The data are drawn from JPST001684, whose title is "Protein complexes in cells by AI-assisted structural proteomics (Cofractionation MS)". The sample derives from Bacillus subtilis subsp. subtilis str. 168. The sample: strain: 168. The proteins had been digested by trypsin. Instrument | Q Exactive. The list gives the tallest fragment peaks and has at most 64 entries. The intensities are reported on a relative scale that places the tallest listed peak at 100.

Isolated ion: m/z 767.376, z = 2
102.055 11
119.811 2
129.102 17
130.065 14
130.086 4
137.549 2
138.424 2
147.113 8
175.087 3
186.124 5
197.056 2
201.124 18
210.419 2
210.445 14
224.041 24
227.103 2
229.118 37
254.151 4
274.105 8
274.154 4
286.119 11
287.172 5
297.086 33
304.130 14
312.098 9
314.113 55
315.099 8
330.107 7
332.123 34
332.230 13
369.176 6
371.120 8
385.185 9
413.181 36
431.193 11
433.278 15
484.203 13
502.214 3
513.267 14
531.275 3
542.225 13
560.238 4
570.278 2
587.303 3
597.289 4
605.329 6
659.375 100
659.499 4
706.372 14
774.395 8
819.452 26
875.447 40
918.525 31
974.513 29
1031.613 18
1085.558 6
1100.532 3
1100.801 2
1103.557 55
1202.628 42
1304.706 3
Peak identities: 659.375 -> y6, 314.113 -> b2-H2O, 1103.557 -> y10, 1202.628 -> y11, 875.447 -> y8, 229.118 -> int(VE), 413.181 -> b3-H2O, 332.123 -> b2, 974.513 -> y9, 201.124 -> int(VT), 129.102 -> y1-H2O, 433.278 -> y4, 513.267 -> int(PETGK), 304.130 -> a2, 542.225 -> b4-H2O, 332.230 -> y3, 431.193 -> b3, 102.055 -> a1, 147.113 -> y1, 774.395 -> y7, 1085.558 -> y10-H2O, 186.124 -> int(GK), 287.172 -> int(TGK), 560.238 -> b4, 130.086 -> y1-NH3, 227.103 -> int(PE)
Interpretation: EW(+15.99)VEVTDPETGKK [75%]
Observed mass: 1532.737 Da